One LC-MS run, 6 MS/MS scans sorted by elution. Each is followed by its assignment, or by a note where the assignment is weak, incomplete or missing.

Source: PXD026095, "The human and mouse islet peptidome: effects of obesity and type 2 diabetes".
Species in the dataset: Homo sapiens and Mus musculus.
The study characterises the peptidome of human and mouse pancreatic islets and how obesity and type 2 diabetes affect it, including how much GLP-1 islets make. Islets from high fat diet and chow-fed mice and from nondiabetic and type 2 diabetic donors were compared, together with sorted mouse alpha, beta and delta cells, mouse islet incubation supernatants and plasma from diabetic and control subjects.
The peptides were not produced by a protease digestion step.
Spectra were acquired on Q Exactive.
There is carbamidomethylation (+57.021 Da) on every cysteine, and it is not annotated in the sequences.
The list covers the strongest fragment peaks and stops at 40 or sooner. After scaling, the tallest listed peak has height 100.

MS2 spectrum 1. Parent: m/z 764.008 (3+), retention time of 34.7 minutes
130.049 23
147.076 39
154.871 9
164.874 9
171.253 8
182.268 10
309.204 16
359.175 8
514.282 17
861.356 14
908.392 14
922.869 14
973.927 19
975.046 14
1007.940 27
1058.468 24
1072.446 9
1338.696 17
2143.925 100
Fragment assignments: -
Best candidate: none found
Precursor neutral mass: 2289.002 Da

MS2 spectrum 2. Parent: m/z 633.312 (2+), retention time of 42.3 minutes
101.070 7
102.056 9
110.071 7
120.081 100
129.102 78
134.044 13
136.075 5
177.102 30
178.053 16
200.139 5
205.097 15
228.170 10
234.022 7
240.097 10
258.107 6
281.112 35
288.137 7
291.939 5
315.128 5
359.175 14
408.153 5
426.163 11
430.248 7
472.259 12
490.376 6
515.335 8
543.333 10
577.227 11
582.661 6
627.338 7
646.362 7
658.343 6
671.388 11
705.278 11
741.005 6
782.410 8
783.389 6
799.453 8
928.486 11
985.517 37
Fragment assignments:
* 134.044 = y1
* 281.112 = y2
* 228.170 = b2
* 430.248 = b4
* 543.333 = b5
* 671.388 = b6
* 799.453 = b7
* 928.486 = b8
* 985.517 = b9
* 577.227 = y5-18
* 705.278 = y6-18
* 782.410 = b7-17
* 515.335 = a5
* 177.102 = int(GF-28)
* 205.097 = int(GF)
* 240.097 = int(QE-18)
* 258.107 = int(QE)
* 315.128 = int(QEG)
* 101.070 = imm. Q
* 102.056 = imm. E
* 120.081 = imm. F
Best candidate: VKMALQQEGFD
Conf.: 0.98
Close rivals: none
Explained intensity: 63% | Protein's organism: Homo sapiens | Precursor neutral mass: 1264.609 Da

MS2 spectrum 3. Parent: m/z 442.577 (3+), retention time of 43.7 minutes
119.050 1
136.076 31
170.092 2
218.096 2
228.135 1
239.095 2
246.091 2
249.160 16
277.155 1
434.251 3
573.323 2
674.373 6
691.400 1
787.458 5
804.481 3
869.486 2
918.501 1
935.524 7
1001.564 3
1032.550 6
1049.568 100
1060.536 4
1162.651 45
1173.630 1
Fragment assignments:
* 434.251 = y3
* 691.400 = y5
* 804.481 = y6
* 935.524 = y7
* 1049.568 = y8
* 1162.651 = y9
* 277.155 = b2
* 674.373 = y5-17
* 787.458 = y6-17
* 918.501 = y7-17
* 1032.550 = y8-17
* 249.160 = a2
* 218.096 = int(NM-28)
* 228.135 = int(IN)
* 246.091 = int(NM)
* 136.076 = imm. Y
Best candidate: YINMLTRPRY-[Amidated]
Conf.: 0.99
Close rivals: none
Explained intensity: 93% | Protein's organism: Homo sapiens | Precursor neutral mass: 1324.709 Da

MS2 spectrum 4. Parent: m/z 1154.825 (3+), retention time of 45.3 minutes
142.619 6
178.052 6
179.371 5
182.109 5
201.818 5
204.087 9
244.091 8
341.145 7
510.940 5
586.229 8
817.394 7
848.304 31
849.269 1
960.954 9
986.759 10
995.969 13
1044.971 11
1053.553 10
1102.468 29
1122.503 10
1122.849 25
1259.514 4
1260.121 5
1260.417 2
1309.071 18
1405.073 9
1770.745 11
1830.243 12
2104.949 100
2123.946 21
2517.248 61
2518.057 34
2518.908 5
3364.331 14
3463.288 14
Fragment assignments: -
Best candidate: unassigned
Precursor neutral mass: 3461.453 Da

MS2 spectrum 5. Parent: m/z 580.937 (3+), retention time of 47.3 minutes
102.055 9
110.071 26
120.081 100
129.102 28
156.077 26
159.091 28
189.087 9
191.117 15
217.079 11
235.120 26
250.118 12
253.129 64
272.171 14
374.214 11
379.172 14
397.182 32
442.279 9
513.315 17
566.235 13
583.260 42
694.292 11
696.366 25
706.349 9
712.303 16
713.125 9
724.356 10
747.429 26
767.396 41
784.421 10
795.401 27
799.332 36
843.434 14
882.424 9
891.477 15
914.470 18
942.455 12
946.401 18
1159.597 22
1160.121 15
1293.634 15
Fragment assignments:
* 156.077 = y1
* 253.129 = y2
* 397.182 = y4
* 583.260 = y5
* 712.303 = y6
* 799.332 = y7
* 946.401 = y8
* 724.356 = b6
* 795.401 = b7
* 942.455 = b8
* 235.120 = y2-18
* 379.172 = y4-18
* 694.292 = y6-18
* 706.349 = b6-18
* 696.366 = a6
* 914.470 = a8
* 189.087 = int(DT-28)
* 217.079 = int(DT)
* 102.055 = imm. E
* 110.071 = imm. H
* 120.081 = imm. F
* 159.091 = imm. W
Best candidate: HKEDTLAFSEWGSPH
Conf.: 0.99
Close rivals: none
Explained intensity: 66% | Protein's organism: Homo sapiens | Precursor neutral mass: 1739.789 Da

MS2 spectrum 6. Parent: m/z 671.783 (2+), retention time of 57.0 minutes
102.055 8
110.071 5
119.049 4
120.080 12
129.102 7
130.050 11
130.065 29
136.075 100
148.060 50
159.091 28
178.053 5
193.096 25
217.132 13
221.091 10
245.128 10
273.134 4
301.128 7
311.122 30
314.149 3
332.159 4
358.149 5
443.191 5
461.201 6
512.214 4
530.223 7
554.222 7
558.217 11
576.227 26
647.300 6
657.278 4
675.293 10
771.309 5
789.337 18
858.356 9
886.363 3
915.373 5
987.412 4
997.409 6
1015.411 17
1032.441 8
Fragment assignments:
* 148.060 = y1
* 311.122 = y2
* 554.222 = y4
* 245.128 = b2
* 332.159 = b3
* 461.201 = b4
* 576.227 = b5
* 675.293 = b6
* 789.337 = b7
* 1032.441 = b9
* 130.050 = y1-18
* 314.149 = b3-18
* 443.191 = b4-18
* 558.217 = b5-18
* 1015.411 = b9-17
* 217.132 = a2
* 647.300 = a6
* 193.096 = int(GY-28)
* 221.091 = int(GY)
* 273.134 = int(NW-28)
* 301.128 = int(NW)
* 358.149 = int(NWG)
* 102.055 = imm. E
* 120.080 = imm. F
* 136.075 = imm. Y
* 159.091 = imm. W
Best candidate: PFSEDVNWGYE
Conf.: 0.99
Close rivals: none
Explained intensity: 82% | Precursor neutral mass: 1341.551 Da